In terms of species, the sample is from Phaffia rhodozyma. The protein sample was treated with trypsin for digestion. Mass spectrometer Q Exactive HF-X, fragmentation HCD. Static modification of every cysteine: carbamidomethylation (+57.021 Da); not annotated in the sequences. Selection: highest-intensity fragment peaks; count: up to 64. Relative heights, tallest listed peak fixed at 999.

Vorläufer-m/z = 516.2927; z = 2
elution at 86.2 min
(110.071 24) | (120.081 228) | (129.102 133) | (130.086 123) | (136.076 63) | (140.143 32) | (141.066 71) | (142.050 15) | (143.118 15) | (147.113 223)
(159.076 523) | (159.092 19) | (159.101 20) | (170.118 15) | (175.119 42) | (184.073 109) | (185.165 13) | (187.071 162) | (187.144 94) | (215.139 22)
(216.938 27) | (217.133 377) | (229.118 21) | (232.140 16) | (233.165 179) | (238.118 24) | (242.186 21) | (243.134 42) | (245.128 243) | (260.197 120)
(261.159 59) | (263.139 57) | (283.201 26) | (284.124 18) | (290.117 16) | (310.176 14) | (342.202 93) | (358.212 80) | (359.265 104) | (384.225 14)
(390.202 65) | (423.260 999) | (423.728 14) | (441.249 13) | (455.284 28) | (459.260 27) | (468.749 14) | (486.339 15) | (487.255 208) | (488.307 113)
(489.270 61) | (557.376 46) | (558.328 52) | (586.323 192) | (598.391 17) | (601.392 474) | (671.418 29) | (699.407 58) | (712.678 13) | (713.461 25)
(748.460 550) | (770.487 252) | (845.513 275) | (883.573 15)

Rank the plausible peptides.
#1 DAPFLEVLK (0.99)

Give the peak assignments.
mz,ion
120.08,imm(F)
129.10,y1-H2O
130.09,y1-NH3
147.11,y1
159.08,a2
187.07,b2
215.14,int. LE-CO
217.13,int. PF-CO
229.12,int. EV
233.17,int. FL-CO
242.19,y2-H2O
243.13,int. LE
245.13,int. PF
260.20,y2
261.16,int. FL
284.12,b3
342.20,int. LEV
358.21,int. PFL
359.27,y3
390.20,int. FLE
423.26,y7 2+
455.28,int. LEVL
487.26,int. PFLE
488.31,y4
489.27,int. FLEV
586.32,int. PFLEV
601.39,y5
699.41,int. PFLEVL
748.46,y6
845.51,y7

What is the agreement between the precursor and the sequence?
The calculated value is m/z 516.2922, and the resulting error is +0.9 ppm.

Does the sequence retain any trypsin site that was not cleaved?
Zero.

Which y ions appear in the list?
y1, y2, y3, y4, y5, y6 and y7.

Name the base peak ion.
m/z 423.260 is labelled y7 2+, which refers to the last 7 residues (PFLEVLK), charge 2+.